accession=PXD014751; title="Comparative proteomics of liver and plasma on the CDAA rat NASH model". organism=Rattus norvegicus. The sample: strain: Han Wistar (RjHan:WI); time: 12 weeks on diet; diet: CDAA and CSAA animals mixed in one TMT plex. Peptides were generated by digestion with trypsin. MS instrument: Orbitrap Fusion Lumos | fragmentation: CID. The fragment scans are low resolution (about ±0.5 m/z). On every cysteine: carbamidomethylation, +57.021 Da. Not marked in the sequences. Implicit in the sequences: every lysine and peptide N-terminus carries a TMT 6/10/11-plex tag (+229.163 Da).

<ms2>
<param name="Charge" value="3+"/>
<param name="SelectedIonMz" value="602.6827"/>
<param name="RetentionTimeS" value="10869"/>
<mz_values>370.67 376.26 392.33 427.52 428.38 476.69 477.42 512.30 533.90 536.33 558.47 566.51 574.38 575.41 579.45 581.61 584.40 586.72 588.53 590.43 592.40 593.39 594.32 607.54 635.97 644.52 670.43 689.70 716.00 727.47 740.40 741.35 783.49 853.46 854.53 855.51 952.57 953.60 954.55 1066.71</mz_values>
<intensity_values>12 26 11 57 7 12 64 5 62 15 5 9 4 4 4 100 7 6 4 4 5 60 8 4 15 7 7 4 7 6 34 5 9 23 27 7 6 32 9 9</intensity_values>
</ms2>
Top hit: GLGGVGLAVIM[Oxidation]GCK
Posterior probability: 99%
Share of listed intensity explained: 75%; Cleavages seen: 8 of 13; Observed mass: 1805.026 Da; Peptide ends: one end was not made by the enzyme; Order not fixed by the main ion series: G1-G6
Assigned peaks:
* 370.67 = y4^2
* 376.26 = y1
* 392.33 = b7^2
* 427.52 = y5^2 or b8^2
* 476.69 = y6^2
* 477.42 = b9^2
* 512.30 = y7^2
* 533.90 = b10^2
* 536.33 = y2
* 593.39 = y3
* 594.32 = y3 isotope
* 607.54 = b11^2
* 635.97 = b12^2
* 670.43 = b6
* 716.00 = b13^2
* 740.40 = y4
* 741.35 = y4 isotope
* 783.49 = b7
* 853.46 = y5
* 854.53 = b8
* 855.51 = b8 isotope
* 952.57 = y6
* 953.60 = b9
* 954.55 = b9 isotope
* 1066.71 = b10